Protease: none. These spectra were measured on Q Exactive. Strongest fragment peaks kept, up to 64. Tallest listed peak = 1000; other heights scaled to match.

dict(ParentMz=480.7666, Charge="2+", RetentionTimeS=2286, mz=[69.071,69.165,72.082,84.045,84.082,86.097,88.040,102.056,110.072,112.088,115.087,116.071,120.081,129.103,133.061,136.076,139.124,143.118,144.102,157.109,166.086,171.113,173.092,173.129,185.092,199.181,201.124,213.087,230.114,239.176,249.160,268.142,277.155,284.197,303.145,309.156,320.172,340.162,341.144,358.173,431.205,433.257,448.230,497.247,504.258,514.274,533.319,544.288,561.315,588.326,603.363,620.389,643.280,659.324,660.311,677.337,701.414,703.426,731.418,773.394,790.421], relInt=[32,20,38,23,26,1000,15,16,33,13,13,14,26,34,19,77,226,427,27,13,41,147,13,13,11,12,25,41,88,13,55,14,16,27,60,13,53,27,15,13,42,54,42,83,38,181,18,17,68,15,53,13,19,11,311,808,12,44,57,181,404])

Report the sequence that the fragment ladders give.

The 2+ precursor ion, m/z 480.7666, has neutral mass 959.519 Da.

The y series goes from the C-terminus, and its starting value is water plus a proton (19.018):
y1 133.061: +114.043 = N
y2 230.114: +97.053 = P
y3 358.173: +128.059 = Q
y4 514.274: +156.101 = R
y5 677.337: +163.063 = Y
y6 790.421: +113.084 = L/I
From: last y ion; to: whole peptide (MH+); difference: 170.10 = a gap consistent with A + V, or G + L/I

b series, N-terminal end first, starting from the mass of a proton (1.007):
b2 171.113: +170.106 = a gap consistent with A + V, or G + L/I
b3 284.197: +113.084 = L/I
b5 603.363: +319.166 = a gap consistent with R + Y
b6 731.418: +128.055 = Q
From: last b ion; to: whole peptide (MH+ - H2O); difference: 211.10 = a gap consistent with N + P

From these steps alone: [170.106 Da]LYRQPN. Leu and Ile weigh the same, so both are written L.

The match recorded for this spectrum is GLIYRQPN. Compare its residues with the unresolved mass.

GL accounts for the 170.106 gap (calc. 170.106).
Calculated mass 959.519 Da; observed 959.519 Da.

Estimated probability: 99%
Matched peaks: 84.045 -> Q-NH3 immonium | 86.097 -> L/I immonium | 112.088 -> R-NH3 immonium | 133.061 -> y(1)+ | 136.076 -> Y immonium | 143.118 -> a(2)+ | 171.113 -> b(2)+ | 213.087 -> y(2)-NH3+ | 230.114 -> y(2)+ | 249.160 -> IY-CO internal | 277.155 -> IY internal | 284.197 -> b(3)+ | 320.172 -> YR internal | 340.162 -> y(3)-H2O+ | 341.144 -> y(3)-NH3+ | 358.173 -> y(3)+ | 433.257 -> IYR internal | 448.230 -> YRQ internal | 497.247 -> y(4)-NH3+ | 514.274 -> y(4)+ | 561.315 -> IYRQ internal | 603.363 -> b(5)+ | 660.311 -> y(5)-NH3+ | 677.337 -> y(5)+ | 703.426 -> a(6)+ | 731.418 -> b(6)+ | 773.394 -> y(6)-NH3+ | 790.421 -> y(6)+